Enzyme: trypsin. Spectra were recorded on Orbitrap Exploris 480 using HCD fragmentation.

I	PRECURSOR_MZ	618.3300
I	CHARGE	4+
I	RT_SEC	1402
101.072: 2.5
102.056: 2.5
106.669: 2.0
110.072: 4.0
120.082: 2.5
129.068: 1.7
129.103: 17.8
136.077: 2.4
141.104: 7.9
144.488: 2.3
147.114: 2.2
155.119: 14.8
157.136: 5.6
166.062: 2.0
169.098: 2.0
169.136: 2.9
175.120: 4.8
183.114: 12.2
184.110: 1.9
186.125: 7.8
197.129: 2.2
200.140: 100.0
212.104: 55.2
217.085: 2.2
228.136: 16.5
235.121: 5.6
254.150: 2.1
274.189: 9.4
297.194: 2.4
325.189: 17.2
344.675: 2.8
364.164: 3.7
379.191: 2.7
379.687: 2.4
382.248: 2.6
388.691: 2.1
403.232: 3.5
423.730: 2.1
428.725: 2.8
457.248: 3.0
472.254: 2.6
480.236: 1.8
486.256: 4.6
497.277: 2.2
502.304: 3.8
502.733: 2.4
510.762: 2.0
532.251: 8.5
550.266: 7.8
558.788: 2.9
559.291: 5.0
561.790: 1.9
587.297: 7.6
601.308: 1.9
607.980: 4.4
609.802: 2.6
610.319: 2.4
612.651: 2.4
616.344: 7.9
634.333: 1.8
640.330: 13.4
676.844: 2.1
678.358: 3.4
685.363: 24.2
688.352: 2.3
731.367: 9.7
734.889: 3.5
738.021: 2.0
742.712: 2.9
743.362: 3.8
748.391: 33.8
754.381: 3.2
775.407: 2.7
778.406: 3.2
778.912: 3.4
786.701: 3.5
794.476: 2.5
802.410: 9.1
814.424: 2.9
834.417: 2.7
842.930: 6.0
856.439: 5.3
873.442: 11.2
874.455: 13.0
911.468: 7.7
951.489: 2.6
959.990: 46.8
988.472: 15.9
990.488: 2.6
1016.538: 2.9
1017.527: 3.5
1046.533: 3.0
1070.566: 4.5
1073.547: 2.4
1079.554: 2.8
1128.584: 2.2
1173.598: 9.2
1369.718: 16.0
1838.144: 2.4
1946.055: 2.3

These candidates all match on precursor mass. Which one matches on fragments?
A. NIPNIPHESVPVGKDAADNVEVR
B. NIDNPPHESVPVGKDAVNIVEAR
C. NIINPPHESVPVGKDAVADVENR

Option A. Matching the b and y ions to the spectrum gives 27 for A, 4 for B and 19 for C.

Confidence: 90%
Peak annotations: 200.140 is a2 | 212.104 is int PN | 959.990 is y18^2+ | 748.391 is y21^3+ | 685.363 is y13^2+ | 325.189 is b3 | 228.136 is b2 | 1369.718 is y13 | 988.472 is y9 | 640.330 is y18^3+ | 873.442 is y8 | 731.367 is y6 | 274.189 is y2 | 1173.598 is y11 | 802.410 is y7 | 616.344 is y5 | 550.266 is y10-NH3^2+ | 186.125 is int GK | 911.468 is y17^2+ | 587.297 is y11^2+ | 842.930 is y16^2+ | 235.121 is int PH | 175.120 is y1 | 607.980 is y17^3+ | 110.072 is H immonium | 502.304 is y4 | 364.164 is int PHE | 403.232 is y3 | 734.889 is y14^2+ | 778.912 is y15^2+ 13C | 778.406 is y15^2+ | 457.248 is y13^3+ | 1016.538 is y19^2+ | 558.788 is y10^2+ | 169.136 is int VP-CO | 834.417 is y16-NH3^2+ | 951.489 is y18-NH3^2+ | 382.248 is int PVGK | 102.056 is E immonium | 297.194 is a3 | 1073.547 is y20^2+ | 217.085 is int ES | 497.277 is int PVGKD | 197.129 is int VP | 254.150 is int PVG | 676.844 is y13-NH3^2+ | 184.110 is int PN-CO